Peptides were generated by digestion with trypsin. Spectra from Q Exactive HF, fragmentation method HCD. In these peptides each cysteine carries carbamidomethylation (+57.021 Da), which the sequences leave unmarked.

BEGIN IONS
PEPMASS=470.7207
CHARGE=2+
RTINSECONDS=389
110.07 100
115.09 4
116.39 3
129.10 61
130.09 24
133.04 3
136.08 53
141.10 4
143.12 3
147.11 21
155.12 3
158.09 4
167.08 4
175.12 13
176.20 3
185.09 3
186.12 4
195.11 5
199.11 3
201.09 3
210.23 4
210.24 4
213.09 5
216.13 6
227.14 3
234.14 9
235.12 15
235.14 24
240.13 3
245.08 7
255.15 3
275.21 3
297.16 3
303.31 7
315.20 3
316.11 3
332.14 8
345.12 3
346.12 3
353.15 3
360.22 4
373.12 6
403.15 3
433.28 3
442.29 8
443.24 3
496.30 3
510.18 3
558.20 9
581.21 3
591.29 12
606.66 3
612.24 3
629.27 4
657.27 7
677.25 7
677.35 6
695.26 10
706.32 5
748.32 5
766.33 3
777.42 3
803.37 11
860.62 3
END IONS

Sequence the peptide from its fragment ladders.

Converting the precursor at m/z 470.7207 (2+) to neutral mass gives 939.427 Da.

Beginning at water plus a proton (19.018), read the y ions from the C-terminus:
y1 147.11: +128.09 = K
y3 360.22: +213.11 = tentatively G + R, or N + V, order unknown
y5 591.29: +231.07 = tentatively A + C(+57.02), order unknown
y6 706.32: +115.03 = D
y7 803.37: +97.05 = P
Delta mass, final y ion to intact peptide (MH+): 137.06 = H

b series, read from the N-terminus, beginning at a proton (1.007):
b2 235.12: +234.11 = tentatively A + Y, or F + S, or H + P, order unknown
b4 510.18: +275.06 = tentatively C(+57.02) + D, order unknown
b5 581.21: +71.03 = A
b6 695.26: +114.05 = N
Last b -> MH+ - H2O (whole peptide): 227.16 = tentatively K + V, order unknown

Given the precursor mass, the b ion at 510.18 and the y ion at 591.29 break bonds that are 160.03 apart: C(+57.02)
Given the precursor mass, the b ion at 695.26 and the y ion at 147.11 break bonds that are 99.07 apart: V

The peptide in the match is HPDCANVK, at 939.423 Da by calculation.

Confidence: confident, 99%
Peaks accounted for: 110.07 [imm. H] | 129.10 [y1-H2O] | 130.09 [y1-NH3] | 133.04 [imm. C(cam)] | 147.11 [y1] | 185.09 [int. PD-CO] | 213.09 [int. PD] | 216.13 [y4++] | 235.12 [b2] | 332.14 [b3-H2O] | 346.12 [int. CAN] | 360.22 [y3] | 373.12 [int. PDC] | 510.18 [b4] | 558.20 [int. PDCAN] | 581.21 [b5] | 591.29 [y5] | 657.27 [int. PDCANV] | 677.25 [b6-H2O] | 695.26 [b6] | 706.32 [y6] | 803.37 [y7]